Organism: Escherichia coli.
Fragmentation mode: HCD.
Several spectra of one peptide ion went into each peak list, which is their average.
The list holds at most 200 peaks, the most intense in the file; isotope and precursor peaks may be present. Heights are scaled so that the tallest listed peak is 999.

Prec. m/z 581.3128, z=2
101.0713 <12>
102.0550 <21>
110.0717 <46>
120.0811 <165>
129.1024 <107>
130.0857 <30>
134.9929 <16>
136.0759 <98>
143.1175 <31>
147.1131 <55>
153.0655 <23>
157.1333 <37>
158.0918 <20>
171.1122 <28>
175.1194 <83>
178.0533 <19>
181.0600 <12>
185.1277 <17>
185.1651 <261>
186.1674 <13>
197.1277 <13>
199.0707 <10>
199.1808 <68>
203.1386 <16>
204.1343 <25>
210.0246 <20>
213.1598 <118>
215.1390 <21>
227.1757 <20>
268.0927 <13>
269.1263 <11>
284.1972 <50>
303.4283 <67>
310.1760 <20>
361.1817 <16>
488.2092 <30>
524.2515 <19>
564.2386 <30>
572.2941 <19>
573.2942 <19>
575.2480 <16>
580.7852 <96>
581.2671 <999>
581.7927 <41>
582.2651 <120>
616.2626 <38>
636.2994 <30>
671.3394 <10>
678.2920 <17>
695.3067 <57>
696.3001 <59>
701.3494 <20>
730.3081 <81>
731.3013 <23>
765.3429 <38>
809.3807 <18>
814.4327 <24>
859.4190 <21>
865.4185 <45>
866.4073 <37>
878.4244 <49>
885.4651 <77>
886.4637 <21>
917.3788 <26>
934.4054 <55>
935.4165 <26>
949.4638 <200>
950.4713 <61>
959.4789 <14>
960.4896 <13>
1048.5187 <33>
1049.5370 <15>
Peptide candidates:
- IVALENM[+15.9949]IDK [almost certain]
Molecular formula: C50H88N12O17S
Theoretical neutral mass: 1160.6111 Da
Annotation: 147.1131 = y1 | 636.2994 = y5 | 765.3429 = y6 | 878.4244 = y7 | 949.4638 = y8 | 1048.5187 = y9 | 213.1598 = b2 | 284.1972 = b3 | 129.1024 = y1-H2O | 130.0857 = y1-NH3 | 572.2941 = y5-CH4SO | 701.3494 = y6-CH4SO | 814.4327 = y7-CH4SO | 885.4651 = y8-CH4SO | 185.1651 = a2 | 102.0550 = E immonium | 186.1674 = a2 13C | 886.4637 = y8-CH4SO 13C | 950.4713 = y8 13C | 1049.5370 = y9 13C